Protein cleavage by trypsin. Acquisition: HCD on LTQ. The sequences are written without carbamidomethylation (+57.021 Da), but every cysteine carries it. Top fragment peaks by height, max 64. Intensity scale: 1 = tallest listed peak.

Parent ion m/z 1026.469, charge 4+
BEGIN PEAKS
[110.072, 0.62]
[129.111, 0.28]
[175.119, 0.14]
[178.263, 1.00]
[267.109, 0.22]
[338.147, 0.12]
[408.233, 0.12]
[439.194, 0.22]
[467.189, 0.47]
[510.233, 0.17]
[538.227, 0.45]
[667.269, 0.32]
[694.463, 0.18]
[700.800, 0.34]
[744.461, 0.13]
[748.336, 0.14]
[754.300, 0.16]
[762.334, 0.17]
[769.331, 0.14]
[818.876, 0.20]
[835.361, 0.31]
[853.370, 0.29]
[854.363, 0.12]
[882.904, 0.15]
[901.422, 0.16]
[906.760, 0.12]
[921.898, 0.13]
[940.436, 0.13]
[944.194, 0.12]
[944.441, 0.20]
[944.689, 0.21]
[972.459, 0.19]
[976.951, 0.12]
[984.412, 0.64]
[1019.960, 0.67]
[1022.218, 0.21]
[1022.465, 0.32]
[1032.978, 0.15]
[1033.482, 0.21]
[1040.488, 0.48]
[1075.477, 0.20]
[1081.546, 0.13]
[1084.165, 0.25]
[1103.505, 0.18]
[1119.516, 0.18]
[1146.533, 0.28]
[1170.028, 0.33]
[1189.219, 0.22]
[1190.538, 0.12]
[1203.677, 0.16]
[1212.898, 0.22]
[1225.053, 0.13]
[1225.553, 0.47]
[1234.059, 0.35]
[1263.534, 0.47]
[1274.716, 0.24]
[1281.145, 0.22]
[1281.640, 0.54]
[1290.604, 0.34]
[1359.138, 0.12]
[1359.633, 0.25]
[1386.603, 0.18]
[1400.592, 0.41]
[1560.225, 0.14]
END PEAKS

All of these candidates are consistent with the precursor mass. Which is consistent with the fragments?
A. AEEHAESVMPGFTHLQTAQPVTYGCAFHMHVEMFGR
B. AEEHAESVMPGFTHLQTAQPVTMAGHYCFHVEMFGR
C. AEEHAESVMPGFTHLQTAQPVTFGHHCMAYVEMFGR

Chosen: C (AEEHAESVMPGFTHLQTAQPVTFGHHCMAYVEMFGR). Series b and y, matched ions: 24 for A, 24 for B and 31 for C.

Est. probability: 98%
Fragment ions: y1 (175.119) | y7 (901.422) | y8 (972.459) | y9 (1103.505) | y10 (1263.534) | y11 (1400.592) | y11^2+ (700.800) | y12^2+ (769.331) | y15^2+ (921.898) | y17^2+ (1019.960) | y19^2+ (1119.516) | y20^2+ (1170.028) | y21^2+ (1234.059) | y22^2+ (1290.604) | y23^2+ (1359.138) | y27^2+ (1560.225) | y27^3+ (1040.488) | y28^3+ (1084.165) | y31^3+ (1189.219) | y32^3+ (1212.898) | y33^4+ (944.194) | b4 (467.189) | b5 (538.227) | b6 (667.269) | b7 (754.300) | b8 (853.370) | b9 (984.412) | b13 (1386.603) | b14^2+ (762.334) | b15^2+ (818.876) | b16^2+ (882.904) | b19^2+ (1032.978) | y18-NH3^2+ (1075.477) | y21-H2O^2+ (1225.053) | y21-NH3^2+ (1225.553) | b8-H2O (835.361) | a4 (439.194) | a5 (510.233) | precursor-NH3^4+ (1022.218) | int. EH (267.109) | int. EHA (338.147) | immonium H (110.072) | y33^4+ isotope (944.441) | y33^4+ 2nd isotope (944.689) | precursor-NH3^4+ isotope (1022.465) | b19^2+ isotope (1033.482) | y23^2+ isotope (1359.633)